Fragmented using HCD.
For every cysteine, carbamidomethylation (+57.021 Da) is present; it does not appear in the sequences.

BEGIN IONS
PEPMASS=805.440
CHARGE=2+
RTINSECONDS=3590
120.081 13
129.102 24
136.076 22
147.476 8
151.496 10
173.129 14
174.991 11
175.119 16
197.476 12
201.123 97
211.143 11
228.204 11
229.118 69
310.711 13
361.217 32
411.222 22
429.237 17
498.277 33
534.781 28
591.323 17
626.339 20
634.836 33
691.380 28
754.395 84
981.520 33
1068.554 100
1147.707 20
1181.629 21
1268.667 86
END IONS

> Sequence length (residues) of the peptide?
Peptide length = 14 residues.

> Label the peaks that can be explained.
175.119: y1; 361.217: y3; 498.277: y4; 626.339: y5; 754.395: y6; 981.520: y8; 1068.554: y9; 534.781: y9++; 1181.629: y10; 591.323: y10++; 1268.667: y11; 634.836: y11++; 691.380: y12++; 229.118: b2; 429.237: b4; 411.222: b4-H2O; 201.123: a2

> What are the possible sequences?
#1 DILSLSNIQQHSVR, very strong

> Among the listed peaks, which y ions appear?
y1, y3, y4, y5, y6, y8, y9, y10, y11 and y12.

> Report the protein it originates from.
Disintegrin and metalloproteinase domain-containing protein 17 (ADAM17, P78536), residues 43 to 56.

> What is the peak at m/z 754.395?
m/z 754.395 = y6; the last 6 residues (QQHSVR), charge 1+.